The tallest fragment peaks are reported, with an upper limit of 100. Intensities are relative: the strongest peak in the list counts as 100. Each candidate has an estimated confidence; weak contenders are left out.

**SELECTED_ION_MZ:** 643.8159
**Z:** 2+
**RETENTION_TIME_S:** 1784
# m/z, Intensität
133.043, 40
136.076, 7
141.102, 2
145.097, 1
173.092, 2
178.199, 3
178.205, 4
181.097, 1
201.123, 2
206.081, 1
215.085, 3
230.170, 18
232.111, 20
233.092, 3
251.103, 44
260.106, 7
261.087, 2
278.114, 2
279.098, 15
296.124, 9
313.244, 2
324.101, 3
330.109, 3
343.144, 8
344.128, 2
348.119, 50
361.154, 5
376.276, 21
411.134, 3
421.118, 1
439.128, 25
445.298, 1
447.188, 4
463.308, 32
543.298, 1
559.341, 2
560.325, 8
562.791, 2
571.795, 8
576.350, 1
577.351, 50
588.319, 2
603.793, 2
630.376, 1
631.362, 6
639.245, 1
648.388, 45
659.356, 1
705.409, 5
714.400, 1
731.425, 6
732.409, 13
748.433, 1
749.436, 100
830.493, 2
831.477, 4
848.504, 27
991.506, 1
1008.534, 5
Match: DYC(cam)VTANSK(tmt) (prob. 99%)
PTMs: carbamidomethylation on C3 and a TMT 6/10/11-plex tag on K9; Chemical formula: C51[13C]4H88N13[15N]O19S; Precursor error: -0.2 ppm; Bond coverage: 7 of 8; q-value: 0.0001; Taxon: Mus musculus; Neutral mass: 1285.617 Da
Identified fragments: 376.276 -> y1 | 463.308 -> y2 | 577.351 -> y3 | 648.388 -> y4 | 749.436 -> y5 | 848.504 -> y6 | 1008.534 -> y7 | 279.098 -> b2 | 439.128 -> b3 | 639.245 -> b5 | 445.298 -> y2-H2O | 559.341 -> y3-H2O | 560.325 -> y3-NH3 | 630.376 -> y4-H2O | 631.362 -> y4-NH3 | 731.425 -> y5-H2O | 732.409 -> y5-NH3 | 830.493 -> y6-H2O | 831.477 -> y6-NH3 | 991.506 -> y7-NH3 | 261.087 -> b2-H2O | 421.118 -> b3-H2O | 251.103 -> a2 | 411.134 -> a3 | 145.097 -> int(TA-CO) | 173.092 -> int(TA) | 201.123 -> int(VT) | 232.111 -> int(C(cam)V-CO) | 260.106 -> int(C(cam)V) | 324.101 -> int(YC(cam)) | 343.144 -> int(C(cam)VT-H2O) | 361.154 -> int(C(cam)VT) | 133.043 -> imm C(cam) | 136.076 -> imm Y | 230.170 -> tag ion

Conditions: The analysed material came from Mus musculus. Experimental condition: run type: fraction series; material: liver; genotype: Hlcs floxed; time: 24 h fasted; tmt mix: eGFP-injected control and iCre-injected Hlcs liver knockout; fraction: 7. Digested with trypsin. Instrument and fragmentation method: Orbitrap Fusion Lumos, HCD.